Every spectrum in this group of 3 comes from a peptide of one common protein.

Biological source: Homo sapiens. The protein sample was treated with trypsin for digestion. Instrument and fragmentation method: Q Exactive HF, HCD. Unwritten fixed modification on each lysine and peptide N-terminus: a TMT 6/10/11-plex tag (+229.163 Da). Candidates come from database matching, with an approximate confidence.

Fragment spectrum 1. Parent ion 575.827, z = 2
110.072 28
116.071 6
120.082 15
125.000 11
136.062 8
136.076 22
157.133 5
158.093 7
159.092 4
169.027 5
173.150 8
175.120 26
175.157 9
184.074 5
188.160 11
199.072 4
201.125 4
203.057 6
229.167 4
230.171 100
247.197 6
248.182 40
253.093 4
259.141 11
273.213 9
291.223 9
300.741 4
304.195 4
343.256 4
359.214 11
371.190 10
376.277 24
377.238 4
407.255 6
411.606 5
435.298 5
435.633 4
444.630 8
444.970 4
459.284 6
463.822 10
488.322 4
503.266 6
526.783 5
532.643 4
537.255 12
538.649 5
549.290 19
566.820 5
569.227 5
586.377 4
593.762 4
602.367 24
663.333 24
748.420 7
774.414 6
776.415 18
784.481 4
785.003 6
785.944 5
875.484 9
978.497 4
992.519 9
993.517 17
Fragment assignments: {"whole tag": 230.171, "y1": 175.120, "b4": 663.333, "y5": 602.367, "b3": 549.290, "b5": 776.415, "imm F": 120.082, "y2-NH3": 259.141, "b6": 875.484, "a5": 748.420, "y1-NH3": 158.093, "y7": 774.414, "p-H2O++": 566.820, "b1": 377.238, "y4": 488.322}
Best candidate: FGDNLVTR (prob. 99%)

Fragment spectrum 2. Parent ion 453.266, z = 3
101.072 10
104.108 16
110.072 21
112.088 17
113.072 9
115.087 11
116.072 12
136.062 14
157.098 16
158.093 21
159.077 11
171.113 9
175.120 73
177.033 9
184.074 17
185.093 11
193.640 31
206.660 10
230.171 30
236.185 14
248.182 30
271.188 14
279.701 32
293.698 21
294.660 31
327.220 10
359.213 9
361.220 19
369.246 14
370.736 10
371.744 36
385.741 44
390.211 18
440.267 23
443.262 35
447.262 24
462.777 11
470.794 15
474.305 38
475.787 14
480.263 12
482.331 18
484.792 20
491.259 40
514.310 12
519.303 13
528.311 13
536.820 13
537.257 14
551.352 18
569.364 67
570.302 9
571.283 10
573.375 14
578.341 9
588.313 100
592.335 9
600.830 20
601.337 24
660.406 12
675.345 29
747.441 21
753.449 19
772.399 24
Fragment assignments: {"y5": 588.313, "y1": 175.120, "b3-NH3": 569.364, "b5++": 385.741, "y4": 491.259, "b1++": 193.640, "y5++": 294.660, "whole tag": 230.171, "y6": 675.345, "y7": 772.399, "p-H2O+++": 447.262, "y1-NH3": 158.093, "b3++": 293.698, "b7++": 484.792, "b5-NH3": 753.449, "y3": 390.211, "b2-NH3": 482.331, "imm R-NH3": 112.088, "internal SP-CO": 157.098, "b7-H2O++": 475.787, "b8++": 528.311, "b8-H2O++": 519.303, "internal SP": 185.093, "imm Q": 101.072, "y5-NH3": 571.283, "b9++": 592.335, "y5-H2O": 570.302}
Best candidate: RLSPSPTSQR (prob. 99%)

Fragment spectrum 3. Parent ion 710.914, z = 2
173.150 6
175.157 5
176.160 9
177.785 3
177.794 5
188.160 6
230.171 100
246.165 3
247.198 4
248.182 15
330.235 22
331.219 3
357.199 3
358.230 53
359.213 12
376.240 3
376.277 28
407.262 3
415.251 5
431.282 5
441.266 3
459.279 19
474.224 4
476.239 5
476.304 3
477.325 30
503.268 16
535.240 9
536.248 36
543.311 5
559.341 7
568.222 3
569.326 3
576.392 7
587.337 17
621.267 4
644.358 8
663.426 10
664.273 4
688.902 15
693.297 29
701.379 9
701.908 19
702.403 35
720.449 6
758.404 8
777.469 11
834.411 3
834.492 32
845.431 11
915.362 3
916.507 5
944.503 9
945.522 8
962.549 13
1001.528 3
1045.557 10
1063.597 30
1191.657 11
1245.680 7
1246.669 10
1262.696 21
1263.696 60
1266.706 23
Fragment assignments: {"whole tag": 230.171, "b1": 358.230, "p-NH3++": 702.403, "y7": 834.492, "y2": 477.325, "y9": 1063.597, "y1": 376.277, "a1": 330.235, "b2": 459.279, "p-H2O++": 701.908, "b3": 587.337, "y8": 962.549, "y6": 777.469, "b7": 845.431, "b9": 1045.557, "y4": 663.426, "b8": 944.503, "b5": 701.379, "b4": 644.358, "y8-NH3": 945.522, "b6": 758.404, "y3": 576.392, "a3": 559.341, "y5": 720.449, "a2": 431.282, "a8": 916.507, "b2-H2O": 441.266, "b3-H2O": 569.326}
Best candidate: QTQGGGSVTK (prob. 99%)

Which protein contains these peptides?
Prelamin-A/C (LMNA, P02545).

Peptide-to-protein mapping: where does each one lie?
RLSPSPTSQR (388-397), QTQGGGSVTK (408-417), FGDNLVTR (637-644).

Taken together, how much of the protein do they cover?
28 of its 664 residues (4%).